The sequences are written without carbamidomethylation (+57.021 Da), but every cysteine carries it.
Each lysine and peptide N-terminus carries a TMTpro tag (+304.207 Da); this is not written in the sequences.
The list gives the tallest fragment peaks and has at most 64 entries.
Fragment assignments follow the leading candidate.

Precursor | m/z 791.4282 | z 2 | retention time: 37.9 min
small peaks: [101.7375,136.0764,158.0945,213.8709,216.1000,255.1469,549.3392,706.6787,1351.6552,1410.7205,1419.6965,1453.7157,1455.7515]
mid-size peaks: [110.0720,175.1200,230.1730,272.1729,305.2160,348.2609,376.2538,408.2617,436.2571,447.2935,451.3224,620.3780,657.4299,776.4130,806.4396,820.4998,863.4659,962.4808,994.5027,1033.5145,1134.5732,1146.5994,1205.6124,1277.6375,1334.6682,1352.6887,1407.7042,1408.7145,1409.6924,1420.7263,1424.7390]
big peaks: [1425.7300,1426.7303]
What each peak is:
175.1200,y(1) +R
776.4130,y(7)
962.4808,y(9) +GE
1033.5145,y(10) +A
1146.5994,y(11) +L
436.2571,b(1) +M
549.3392,b(2) +L
620.3780,b(3) +A
806.4396,b(5) +GE
863.4659,b(6) +G
994.5027,b(7) +M
158.0945,y(1)-NH3
408.2617,a(1)
305.2160,tag ion
Peptide call: MLAGEGMSQVVR
Confidence: 0.99
Alternatives: none in contention
Calculated mass: 1580.8339 Da; Intensity explained: 30%; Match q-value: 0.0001; Precursor neutral mass: 1580.842 Da

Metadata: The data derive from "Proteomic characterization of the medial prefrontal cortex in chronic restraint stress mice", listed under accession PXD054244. Sample: Mus musculus. The sample: material: medial prefrontal cortex. Protein digestion was performed with trypsin. Instrument for these spectra: Orbitrap Fusion Lumos.